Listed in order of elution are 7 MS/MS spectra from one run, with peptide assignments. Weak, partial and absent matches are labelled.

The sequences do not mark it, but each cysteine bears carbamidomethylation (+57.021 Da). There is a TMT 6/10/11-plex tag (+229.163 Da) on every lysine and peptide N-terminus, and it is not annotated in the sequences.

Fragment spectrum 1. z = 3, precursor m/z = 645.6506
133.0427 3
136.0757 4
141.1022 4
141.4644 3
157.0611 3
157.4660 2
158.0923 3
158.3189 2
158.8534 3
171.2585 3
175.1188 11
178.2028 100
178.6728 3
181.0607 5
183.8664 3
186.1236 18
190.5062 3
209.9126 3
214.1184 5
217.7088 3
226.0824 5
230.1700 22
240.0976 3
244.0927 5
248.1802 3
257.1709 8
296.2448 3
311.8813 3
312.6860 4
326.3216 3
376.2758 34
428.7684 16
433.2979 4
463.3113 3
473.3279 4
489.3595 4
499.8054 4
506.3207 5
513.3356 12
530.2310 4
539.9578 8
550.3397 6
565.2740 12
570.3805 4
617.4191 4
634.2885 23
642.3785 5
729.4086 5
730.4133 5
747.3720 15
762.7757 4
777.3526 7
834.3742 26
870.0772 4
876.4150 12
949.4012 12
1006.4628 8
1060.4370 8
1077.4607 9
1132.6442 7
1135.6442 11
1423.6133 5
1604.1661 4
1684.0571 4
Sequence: SSDDLEENSSEHK
Reliability: 95%
Fragment matches: 230.1700 whole tag, 257.1709 y2(2+), 312.6860 y3-H2O(2+), 376.2758 y1, 513.3356 y2, 634.2885 b4, 642.3785 y3, 729.4086 y4, 747.3720 b5, 876.4150 b6

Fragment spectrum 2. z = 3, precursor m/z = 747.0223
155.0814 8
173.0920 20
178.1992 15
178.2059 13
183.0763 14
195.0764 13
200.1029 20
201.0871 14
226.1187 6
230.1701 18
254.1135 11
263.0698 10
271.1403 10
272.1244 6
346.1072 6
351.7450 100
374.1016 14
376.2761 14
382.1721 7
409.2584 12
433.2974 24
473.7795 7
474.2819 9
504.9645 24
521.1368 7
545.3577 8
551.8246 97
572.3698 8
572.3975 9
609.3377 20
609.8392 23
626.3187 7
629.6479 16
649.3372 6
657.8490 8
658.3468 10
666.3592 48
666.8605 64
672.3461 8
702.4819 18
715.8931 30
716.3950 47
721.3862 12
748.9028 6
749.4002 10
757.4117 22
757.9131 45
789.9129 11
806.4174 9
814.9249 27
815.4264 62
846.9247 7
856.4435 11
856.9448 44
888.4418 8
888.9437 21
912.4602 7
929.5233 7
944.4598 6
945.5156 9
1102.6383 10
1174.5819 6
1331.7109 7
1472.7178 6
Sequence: unassigned

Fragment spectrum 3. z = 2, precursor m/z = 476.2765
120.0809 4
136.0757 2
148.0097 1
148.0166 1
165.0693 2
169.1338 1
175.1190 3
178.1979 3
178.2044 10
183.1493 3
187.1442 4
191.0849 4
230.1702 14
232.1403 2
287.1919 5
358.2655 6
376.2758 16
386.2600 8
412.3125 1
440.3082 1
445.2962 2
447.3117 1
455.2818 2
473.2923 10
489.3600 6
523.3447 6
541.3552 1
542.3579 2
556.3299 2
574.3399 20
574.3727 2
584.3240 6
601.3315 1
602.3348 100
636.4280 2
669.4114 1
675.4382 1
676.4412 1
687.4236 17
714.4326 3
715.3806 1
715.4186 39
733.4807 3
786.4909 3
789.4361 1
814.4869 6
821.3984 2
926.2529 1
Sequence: no peptide assigned

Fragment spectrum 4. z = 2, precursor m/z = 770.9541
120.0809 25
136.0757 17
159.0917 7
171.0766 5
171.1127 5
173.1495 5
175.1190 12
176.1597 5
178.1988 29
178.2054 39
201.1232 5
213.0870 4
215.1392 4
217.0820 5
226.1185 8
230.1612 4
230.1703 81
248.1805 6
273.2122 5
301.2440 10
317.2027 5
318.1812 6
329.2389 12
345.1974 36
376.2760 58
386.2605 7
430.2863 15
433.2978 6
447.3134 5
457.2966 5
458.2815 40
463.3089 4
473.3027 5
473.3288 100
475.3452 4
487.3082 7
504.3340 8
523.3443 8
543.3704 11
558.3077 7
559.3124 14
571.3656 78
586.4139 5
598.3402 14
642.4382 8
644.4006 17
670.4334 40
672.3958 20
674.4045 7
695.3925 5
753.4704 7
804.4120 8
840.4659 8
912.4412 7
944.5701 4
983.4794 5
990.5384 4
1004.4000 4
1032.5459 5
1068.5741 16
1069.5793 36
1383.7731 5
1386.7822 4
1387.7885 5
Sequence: VGPDLELDPK
Reliability: 75%
Fragment matches: 230.1703 whole tag, 301.2440 a1, 329.2389 b1, 376.2760 y1, 386.2605 b2, 473.3288 y2, 598.3402 b4, 840.4659 b6, 1068.5741 b8

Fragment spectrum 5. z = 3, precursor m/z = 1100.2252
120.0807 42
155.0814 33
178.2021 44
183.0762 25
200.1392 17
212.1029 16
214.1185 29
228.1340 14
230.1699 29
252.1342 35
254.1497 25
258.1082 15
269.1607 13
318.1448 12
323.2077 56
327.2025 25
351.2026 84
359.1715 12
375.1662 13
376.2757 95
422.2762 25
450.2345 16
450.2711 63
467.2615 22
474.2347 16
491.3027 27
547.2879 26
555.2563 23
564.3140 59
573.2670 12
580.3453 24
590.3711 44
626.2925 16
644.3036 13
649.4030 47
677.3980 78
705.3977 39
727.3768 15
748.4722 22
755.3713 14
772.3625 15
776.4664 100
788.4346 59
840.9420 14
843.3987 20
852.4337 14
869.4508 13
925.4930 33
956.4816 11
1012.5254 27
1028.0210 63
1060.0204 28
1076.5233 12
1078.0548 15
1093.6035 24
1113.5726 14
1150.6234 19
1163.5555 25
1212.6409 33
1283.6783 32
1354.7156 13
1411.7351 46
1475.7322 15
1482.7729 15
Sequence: unidentified

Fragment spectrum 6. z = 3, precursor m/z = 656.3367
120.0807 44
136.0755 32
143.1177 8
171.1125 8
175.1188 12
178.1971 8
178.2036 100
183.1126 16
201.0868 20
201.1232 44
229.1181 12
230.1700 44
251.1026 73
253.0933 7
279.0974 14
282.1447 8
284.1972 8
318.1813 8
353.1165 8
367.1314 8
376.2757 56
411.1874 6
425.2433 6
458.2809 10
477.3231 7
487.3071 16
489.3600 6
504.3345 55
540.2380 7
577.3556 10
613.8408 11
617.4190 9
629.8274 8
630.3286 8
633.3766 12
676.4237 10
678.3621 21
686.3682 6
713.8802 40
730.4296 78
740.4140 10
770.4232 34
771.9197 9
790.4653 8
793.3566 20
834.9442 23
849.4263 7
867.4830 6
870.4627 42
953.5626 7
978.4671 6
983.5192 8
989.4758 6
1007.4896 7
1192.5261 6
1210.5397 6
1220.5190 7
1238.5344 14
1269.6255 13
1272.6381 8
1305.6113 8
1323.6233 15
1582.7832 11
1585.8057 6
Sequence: unknown

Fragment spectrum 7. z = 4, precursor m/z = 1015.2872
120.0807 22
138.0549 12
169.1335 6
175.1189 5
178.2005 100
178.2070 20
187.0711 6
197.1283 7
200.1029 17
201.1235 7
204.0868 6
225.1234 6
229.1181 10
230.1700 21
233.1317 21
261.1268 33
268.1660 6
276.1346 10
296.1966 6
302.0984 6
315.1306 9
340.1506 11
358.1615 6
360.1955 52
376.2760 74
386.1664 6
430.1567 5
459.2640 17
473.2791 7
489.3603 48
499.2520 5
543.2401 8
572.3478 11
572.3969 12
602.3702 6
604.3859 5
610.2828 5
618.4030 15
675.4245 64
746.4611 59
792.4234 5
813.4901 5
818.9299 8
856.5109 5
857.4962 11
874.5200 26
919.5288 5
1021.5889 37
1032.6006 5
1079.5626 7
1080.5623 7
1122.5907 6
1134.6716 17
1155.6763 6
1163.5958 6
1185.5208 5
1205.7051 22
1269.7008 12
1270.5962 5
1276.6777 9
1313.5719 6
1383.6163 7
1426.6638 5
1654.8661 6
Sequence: no peptide assigned

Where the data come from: The sample originates from Mus musculus. Proteins were digested with trypsin. Instrument: Orbitrap Fusion Lumos; fragmentation: HCD.